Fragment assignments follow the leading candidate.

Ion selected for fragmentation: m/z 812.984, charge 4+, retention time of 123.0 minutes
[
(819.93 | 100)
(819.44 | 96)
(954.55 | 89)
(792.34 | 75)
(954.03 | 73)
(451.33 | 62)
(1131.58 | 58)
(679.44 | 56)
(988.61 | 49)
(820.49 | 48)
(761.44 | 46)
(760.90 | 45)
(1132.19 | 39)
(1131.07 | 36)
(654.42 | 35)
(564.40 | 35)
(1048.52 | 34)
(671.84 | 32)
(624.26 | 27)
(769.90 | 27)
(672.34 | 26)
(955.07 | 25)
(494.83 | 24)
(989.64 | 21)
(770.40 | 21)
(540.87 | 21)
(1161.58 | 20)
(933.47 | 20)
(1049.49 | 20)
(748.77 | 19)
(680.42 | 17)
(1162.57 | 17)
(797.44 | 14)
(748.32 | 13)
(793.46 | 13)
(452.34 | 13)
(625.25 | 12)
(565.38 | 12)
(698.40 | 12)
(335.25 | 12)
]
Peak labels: y1 451.33; y2 564.40; y3 679.44; y4 792.34; y6 988.61; y6²⁺ 494.83; b13²⁺ 769.90; b14²⁺ 819.93; b17²⁺ 954.55; b20²⁺ 1131.58; y1 M+1 452.34; y2 M+1 565.38; y3 M+1 680.42; y4 M+1 793.46; y6 M+1 989.64
Peptide matches:
1. [+304.2071]-GVAGALRPLVQATVPATPEQPVLDLK[+304.2071] (90%)
Elemental formula: C135[13C]14H252N34[15N]4O41; Explained intensity: 46%; Bond coverage: 8 of 25; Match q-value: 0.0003

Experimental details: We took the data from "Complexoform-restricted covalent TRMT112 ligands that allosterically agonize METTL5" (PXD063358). Sample organism: Homo sapiens. Conditions of this sample: strain: Ramos; material: cells; extract: streptavidin enrichment of probe-labelled proteins (protein-directed ABPP); method: TMT multiplex, MS3, Orbitrap; multiplexed conditions: DMSO or competitors FWG-1A, FWG-1B, FWG-2A, FWG-2B (50 µM, 3 h) followed by alkyne probes FWG-3A, FWG-3B, FWG-4A, FWG-4B (10 µM, 1 h); fraction: 09. The digestion used trypsin. Fragmentation | CID. Fragment m/z values are accurate only to about 0.5.